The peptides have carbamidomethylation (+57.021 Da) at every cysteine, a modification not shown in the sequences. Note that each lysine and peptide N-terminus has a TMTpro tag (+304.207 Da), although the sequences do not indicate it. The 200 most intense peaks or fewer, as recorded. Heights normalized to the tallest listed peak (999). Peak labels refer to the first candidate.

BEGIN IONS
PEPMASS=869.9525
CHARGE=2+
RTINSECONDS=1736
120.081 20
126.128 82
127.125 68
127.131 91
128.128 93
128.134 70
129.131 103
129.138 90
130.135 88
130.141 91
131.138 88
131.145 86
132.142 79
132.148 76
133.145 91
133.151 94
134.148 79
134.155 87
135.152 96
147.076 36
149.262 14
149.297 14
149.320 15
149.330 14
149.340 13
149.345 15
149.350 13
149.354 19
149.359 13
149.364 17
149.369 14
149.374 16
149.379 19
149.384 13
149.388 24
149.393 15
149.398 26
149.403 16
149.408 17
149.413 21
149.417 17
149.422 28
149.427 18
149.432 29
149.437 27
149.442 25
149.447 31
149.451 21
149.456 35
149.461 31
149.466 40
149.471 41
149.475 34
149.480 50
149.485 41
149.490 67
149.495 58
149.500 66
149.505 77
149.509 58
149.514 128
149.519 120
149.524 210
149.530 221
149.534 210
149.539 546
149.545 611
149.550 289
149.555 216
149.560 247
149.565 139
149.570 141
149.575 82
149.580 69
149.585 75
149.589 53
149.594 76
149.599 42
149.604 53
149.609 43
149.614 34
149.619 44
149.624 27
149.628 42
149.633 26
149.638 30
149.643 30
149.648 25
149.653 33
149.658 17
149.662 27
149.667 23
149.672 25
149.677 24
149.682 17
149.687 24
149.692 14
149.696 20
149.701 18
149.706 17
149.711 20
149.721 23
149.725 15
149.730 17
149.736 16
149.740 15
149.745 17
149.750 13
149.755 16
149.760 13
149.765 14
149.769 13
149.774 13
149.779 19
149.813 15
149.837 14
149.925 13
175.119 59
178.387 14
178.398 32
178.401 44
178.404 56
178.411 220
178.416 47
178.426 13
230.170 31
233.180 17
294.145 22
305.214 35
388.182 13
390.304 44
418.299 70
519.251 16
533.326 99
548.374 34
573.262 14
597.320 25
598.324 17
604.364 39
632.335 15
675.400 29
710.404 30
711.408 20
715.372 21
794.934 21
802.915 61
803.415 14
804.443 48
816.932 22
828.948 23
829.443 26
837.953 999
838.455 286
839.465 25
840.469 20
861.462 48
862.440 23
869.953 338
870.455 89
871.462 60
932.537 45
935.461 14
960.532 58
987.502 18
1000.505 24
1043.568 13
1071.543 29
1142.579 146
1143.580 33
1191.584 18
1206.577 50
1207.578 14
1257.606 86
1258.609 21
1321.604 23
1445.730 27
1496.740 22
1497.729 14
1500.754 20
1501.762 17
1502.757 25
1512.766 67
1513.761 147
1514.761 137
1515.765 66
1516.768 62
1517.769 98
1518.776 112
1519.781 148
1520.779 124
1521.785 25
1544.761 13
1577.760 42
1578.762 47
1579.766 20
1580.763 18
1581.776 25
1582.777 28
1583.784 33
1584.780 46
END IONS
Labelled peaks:
| m/z | ion |
|---|---|
| 175.12 | y1 |
| 519.25 | y4 |
| 632.34 | y5 |
| 935.46 | y8 |
| 1206.58 | y11 |
| 1321.60 | y12 |
| 418.30 | b1 |
| 533.33 | b2 |
| 604.36 | b3 |
| 675.40 | b4 |
| 804.44 | b5 |
| 861.46 | b6 |
| 960.53 | b7 |
| 388.18 | y3-17 |
| 715.37 | y6-64 |
| 871.46 | y8-64 |
| 1000.51 | y9-64 |
| 1071.54 | y10-64 |
| 1142.58 | y11-64 |
| 1257.61 | y12-64 |
| 1043.57 | b8-64 |
| 390.30 | a1 |
| 932.54 | a7 |
| 837.95 | parent-64^2 |
| 869.95 | parent^2 |
| 305.21 | intact tag |
| 126.13 | tag reporter |
| 127.13 | tag reporter |
| 127.13 | tag reporter |
| 128.13 | tag reporter |
| 128.13 | tag reporter |
| 129.13 | tag reporter |
| 129.14 | tag reporter |
| 130.14 | tag reporter |
| 130.14 | tag reporter |
| 131.14 | tag reporter |
| 131.15 | tag reporter |
| 132.14 | tag reporter |
| 132.15 | tag reporter |
| 133.15 | tag reporter |
| 133.15 | tag reporter |
| 134.15 | tag reporter |
| 134.16 | tag reporter |
| 135.15 | tag reporter |
| 838.46 | parent-64^2+i |
| 870.46 | parent^2+i |
| 1143.58 | y11-64+i |
| 1207.58 | y11+i |
| 1258.61 | y12-64+i |
Possible identities:
* IDAAEGVM[+15.9949]LNTER - probable
Precursor error: +0.7 ppm
Bond coverage: 10 of 12
Species: Homo sapiens
Peptide ends: one end was not made by the enzyme
Residues whose order the peaks leave open: N10-E12

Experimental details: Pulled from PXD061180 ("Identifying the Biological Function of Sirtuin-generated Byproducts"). The sample was prepared from Homo sapiens. Conditions of this sample: strain: HCT116; material: cell lysate; extract: soluble fraction after 48-58 °C heat gradient; multiplexed treatments: water control, O-acetyl-ADP-ribose, ADP-ribose, nicotinamide, NAD, AMP (1 mM each). Proteins were cut into peptides with trypsin. These are HCD spectra acquired on Orbitrap Fusion Lumos.